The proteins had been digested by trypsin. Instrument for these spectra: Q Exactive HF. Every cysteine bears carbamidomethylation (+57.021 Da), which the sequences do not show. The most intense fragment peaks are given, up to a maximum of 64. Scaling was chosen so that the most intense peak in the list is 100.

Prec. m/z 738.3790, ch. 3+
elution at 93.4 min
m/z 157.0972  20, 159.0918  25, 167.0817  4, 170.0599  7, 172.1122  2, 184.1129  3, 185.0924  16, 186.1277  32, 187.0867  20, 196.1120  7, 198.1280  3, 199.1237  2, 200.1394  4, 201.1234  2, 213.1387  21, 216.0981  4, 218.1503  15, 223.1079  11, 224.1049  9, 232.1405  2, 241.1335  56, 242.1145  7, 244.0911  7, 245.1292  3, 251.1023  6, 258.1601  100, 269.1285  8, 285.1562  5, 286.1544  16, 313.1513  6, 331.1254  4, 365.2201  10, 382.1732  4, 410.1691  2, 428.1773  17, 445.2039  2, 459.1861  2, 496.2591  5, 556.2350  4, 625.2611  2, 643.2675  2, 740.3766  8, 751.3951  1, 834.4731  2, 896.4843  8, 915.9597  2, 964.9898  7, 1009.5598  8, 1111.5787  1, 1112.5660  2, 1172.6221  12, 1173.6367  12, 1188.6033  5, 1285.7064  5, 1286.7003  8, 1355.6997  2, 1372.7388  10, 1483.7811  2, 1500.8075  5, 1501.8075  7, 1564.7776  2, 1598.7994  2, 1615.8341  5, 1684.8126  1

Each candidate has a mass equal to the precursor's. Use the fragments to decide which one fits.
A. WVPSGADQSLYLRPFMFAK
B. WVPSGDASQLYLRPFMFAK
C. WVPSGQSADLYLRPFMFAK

A - WVPSGADQSLYLRPFMFAK.

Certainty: very high, 99%
Assignments: {"internal PS-CO": 157.0972, "immonium W": 159.0918, "internal PS-H2O": 167.0817, "internal PS": 185.0924, "y2-H2O": 200.1394, "y2-NH3": 201.1234, "internal QS": 216.0981, "y2": 218.1503, "internal PSG": 242.1145, "internal DQ": 244.0911, "internal PF": 245.1292, "a2": 258.1601, "b2": 286.1544, "internal PSGA": 313.1513, "internal DQS": 331.1254, "y3": 365.2201, "internal PSGAD": 428.1773, "y4": 496.2591, "internal PSGADQ": 556.2350, "y6": 740.3766, "y7": 896.4843, "y16++": 915.9597, "y8": 1009.5598, "y9": 1172.6221, "y10": 1285.7064, "y11-NH3": 1355.6997, "y11": 1372.7388, "y12-NH3": 1483.7811, "y12": 1500.8075, "y12 M+1": 1501.8075, "y13-NH3": 1598.7994, "y13": 1615.8341}